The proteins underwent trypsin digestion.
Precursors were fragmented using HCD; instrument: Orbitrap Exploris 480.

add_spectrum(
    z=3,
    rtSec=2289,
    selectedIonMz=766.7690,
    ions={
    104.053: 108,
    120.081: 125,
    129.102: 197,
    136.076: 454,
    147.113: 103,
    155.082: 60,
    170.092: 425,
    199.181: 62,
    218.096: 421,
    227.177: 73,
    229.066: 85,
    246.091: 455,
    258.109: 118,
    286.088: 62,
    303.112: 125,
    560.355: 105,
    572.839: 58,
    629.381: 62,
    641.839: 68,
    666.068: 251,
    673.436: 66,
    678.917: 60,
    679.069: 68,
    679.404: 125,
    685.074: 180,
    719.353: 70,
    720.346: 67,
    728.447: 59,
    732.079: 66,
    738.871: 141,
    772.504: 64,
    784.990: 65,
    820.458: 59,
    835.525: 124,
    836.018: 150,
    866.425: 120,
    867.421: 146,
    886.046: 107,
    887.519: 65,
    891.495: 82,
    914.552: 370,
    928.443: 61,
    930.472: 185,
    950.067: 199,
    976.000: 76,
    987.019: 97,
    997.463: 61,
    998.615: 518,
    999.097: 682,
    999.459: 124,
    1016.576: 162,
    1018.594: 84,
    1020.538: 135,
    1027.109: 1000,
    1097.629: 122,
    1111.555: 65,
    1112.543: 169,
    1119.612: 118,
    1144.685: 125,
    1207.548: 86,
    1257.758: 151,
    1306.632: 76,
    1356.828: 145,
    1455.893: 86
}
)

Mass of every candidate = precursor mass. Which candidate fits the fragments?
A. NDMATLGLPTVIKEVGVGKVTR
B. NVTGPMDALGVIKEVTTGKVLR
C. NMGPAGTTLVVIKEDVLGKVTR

C, that is, NMGPAGTTLVVIKEDVLGKVTR. b and y ion matches: 1 for A, 1 for B and 20 for C.

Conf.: 99%
Peak labels: 104.053 -> imm. M; 155.082 -> internal GP; 218.096 -> a2; 229.066 -> b2-NH3; 246.091 -> b2; 286.088 -> b3-NH3; 303.112 -> b3; 560.355 -> y5; 572.839 -> y10++; 629.381 -> y11++; 666.068 -> y19+++; 673.436 -> y6; 678.917 -> y12++; 685.074 -> y20+++; 728.447 -> y13++; 772.504 -> y7; 784.990 -> y14++; 835.525 -> y15++; 886.046 -> y16++; 914.552 -> y17++; 950.067 -> y18++; 1016.576 -> y9; 1018.594 -> y20-NH3++; 1027.109 -> y20++; 1144.685 -> y10; 1257.758 -> y11; 1356.828 -> y12; 1455.893 -> y13
Probable second peptide in the scan: EGDIVEAFQEVAVK, charge 2, m/z 767.39; its peaks: 147.113 -> y1; 820.458 -> y7; 891.495 -> y8; 1020.538 -> y9; 1119.612 -> y10